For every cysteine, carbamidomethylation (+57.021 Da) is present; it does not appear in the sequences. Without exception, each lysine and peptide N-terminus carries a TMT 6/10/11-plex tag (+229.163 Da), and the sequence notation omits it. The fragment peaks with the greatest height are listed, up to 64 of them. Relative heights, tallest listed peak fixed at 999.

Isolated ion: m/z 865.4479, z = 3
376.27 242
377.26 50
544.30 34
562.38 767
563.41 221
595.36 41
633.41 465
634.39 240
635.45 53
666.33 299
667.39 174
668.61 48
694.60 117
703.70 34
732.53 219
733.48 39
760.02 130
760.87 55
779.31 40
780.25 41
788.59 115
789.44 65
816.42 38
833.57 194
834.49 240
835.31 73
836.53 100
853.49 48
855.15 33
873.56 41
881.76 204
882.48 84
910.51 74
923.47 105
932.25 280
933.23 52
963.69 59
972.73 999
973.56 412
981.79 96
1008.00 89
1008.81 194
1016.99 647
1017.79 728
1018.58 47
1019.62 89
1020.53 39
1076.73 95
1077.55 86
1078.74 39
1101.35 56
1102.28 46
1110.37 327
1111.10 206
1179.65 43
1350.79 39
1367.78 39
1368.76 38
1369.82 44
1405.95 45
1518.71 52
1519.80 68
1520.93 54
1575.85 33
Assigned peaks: y(1) +K (376.27); y(2) +W (562.38); y(3) +A (633.41); y(4) +V (732.53); y(5) +T (833.57); y(6) +W (1019.62); y(7) +G (1076.73); b(3) +YDS (595.36); b(4) +A (666.33); b(6) +PA (834.49); b(14) (1518.71); b(14)²⁺ (760.02); b(15) +G (1575.85); b(15)²⁺ (788.59); b(16)²⁺ +W (881.76); b(17)²⁺ +T (932.25); b(18)²⁺ +V (981.79); b(19)²⁺ +A (1016.99); b(20)²⁺ +W (1110.37); y(2)-H2O (544.30); b(13)-H2O²⁺ (694.60); b(18)-H2O²⁺ (972.73); b(19)-H2O²⁺ (1008.00); y(1) isotope (377.26); y(2) isotope (563.41); y(3) isotope (634.39); y(4) isotope (733.48); b(6) isotope (835.31); y(6) isotope (1020.53)
Top candidate: YDSAPAT[Dehydrated]DGSGTALGWTVAWK
P(correct): 0.25
Could also be: YDSAPATDGSGT[Dehydrated]ALGWTVAWK - 0.25; YDSAPATD[Dehydrated]GSGTALGWTVAWK - 0.20; YDSAPATDGS[Dehydrated]GTALGWTVAWK - 0.15
Protein match: Streptavidin (P22629)
Position in protein: 84-104

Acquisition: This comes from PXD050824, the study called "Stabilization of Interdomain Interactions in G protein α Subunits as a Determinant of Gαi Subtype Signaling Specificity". The sample was prepared from Homo sapiens. On-bead tryptic digestion of proximity-labeled proteins, TMT 11-plex labeling, high-pH reversed-phase fractionation into eight fractions; nanoLC C18 50 cm, Orbitrap Fusion with multinotch SPS-MS3 quantitation. The sample was digested using trypsin. MS instrument: Orbitrap Fusion | fragmentation: CID. Fragment m/z values are accurate only to about 0.5.